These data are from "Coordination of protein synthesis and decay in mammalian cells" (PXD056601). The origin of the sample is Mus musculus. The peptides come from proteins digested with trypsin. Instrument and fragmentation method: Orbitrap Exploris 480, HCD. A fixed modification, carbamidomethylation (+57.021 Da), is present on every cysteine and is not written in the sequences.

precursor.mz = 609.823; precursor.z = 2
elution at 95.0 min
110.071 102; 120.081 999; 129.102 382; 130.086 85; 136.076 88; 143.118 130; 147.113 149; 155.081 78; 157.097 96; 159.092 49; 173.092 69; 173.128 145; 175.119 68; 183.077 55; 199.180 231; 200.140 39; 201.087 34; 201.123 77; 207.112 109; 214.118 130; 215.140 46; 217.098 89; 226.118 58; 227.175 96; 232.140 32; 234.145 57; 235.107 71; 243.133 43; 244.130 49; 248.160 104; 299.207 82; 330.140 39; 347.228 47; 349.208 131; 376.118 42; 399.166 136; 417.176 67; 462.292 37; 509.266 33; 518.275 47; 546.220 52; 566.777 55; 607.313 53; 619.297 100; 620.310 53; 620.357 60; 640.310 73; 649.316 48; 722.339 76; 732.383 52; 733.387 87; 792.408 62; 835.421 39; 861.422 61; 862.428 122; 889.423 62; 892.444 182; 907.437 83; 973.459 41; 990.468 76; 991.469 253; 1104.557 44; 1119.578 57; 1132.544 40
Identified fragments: 147.113 is y1 +K; 234.145 is y2 +S; 347.228 is y3 +I; 607.313 is y5 +ME; 722.339 is y6 +D; 835.421 is y7 +I; 892.444 is y8 +G; 1119.578 is y11 +GGI; 157.097 is b2 +VG; 214.118 is b3 +G; 130.086 is y1-NH3; 129.102 is a2; 376.118 is internal DME
Proposed peptides: {"VGGIGIDMEISK": 0.99}
Mods: none
Monoisotopic mass: 1217.6326 Da
Share of listed intensity explained: 22%
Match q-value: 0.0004
From protein: Dihydrolipoyl dehydrogenase, mitochondrial (Dld, O08749)
Location: 248-259
Residues whose order the peaks leave open: M8-E9